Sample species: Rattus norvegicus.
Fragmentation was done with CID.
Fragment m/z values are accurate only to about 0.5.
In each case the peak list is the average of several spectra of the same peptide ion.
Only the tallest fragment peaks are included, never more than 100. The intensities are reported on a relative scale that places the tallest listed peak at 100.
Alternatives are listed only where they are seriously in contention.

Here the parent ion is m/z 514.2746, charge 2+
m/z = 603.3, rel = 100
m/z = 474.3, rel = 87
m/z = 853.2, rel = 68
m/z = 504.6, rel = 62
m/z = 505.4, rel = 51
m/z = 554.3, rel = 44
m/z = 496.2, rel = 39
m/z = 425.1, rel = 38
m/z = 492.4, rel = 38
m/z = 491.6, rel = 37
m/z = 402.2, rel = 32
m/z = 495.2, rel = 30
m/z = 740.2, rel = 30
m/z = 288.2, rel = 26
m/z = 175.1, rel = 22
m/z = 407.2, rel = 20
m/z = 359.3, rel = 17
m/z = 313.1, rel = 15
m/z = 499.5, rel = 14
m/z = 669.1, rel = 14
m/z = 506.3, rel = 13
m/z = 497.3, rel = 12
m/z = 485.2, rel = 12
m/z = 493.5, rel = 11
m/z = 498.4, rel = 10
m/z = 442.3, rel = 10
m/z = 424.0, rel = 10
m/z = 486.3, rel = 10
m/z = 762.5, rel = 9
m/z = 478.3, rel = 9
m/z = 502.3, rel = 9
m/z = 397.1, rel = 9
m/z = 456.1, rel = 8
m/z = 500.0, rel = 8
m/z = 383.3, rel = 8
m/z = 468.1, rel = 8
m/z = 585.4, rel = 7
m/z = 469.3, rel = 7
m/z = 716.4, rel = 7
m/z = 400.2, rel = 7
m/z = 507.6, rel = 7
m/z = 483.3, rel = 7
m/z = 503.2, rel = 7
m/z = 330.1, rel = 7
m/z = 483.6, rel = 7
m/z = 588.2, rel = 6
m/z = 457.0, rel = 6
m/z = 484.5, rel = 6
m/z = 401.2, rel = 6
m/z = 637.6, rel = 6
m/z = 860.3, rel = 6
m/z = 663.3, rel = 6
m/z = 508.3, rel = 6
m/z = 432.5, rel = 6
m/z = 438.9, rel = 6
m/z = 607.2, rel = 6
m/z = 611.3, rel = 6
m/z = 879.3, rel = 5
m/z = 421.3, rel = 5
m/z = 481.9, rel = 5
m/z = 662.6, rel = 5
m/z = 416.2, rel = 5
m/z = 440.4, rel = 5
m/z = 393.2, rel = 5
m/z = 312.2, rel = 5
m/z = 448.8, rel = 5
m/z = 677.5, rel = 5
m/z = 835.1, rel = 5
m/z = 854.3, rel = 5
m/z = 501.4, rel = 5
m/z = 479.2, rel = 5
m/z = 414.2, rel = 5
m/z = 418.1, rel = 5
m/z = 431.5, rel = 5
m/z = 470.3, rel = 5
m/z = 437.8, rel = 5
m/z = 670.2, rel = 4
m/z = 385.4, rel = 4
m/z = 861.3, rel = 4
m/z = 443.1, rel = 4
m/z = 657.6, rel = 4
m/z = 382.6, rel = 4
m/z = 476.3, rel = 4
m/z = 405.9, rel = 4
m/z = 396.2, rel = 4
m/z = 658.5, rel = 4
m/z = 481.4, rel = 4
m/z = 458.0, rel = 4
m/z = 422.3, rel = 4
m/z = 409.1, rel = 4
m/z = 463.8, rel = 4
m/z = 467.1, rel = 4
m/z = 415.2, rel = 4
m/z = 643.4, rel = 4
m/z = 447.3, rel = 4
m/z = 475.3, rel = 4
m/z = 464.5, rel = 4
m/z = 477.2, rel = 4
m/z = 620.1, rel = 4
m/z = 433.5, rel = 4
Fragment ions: 175.1 y1 +R, 288.2 y2 +L, 359.3 y3 +A, 474.3 y4 +D, 603.3 y5 +E, 716.4 y6 +L, 402.2 y7(2+) +S, 312.2 b3 +Q(pyro)IS, 425.1 b4 +L, 554.3 b5 +E, 669.1 b6 +D, 740.2 b7 +A, 853.2 b8 +L, 407.2 b4-18, 475.3 y4 iso1, 670.2 b6 iso1, 854.3 b8 iso1
Plausible peptides:
1. Q(pyro)ISLEDALR (prob. 99%)
Modifications: cyclisation to pyroglutamate on Q1; Elemental formula: C44H74N12O16; Species: Rattus norvegicus; Order not shown by the fragments: Q1-I2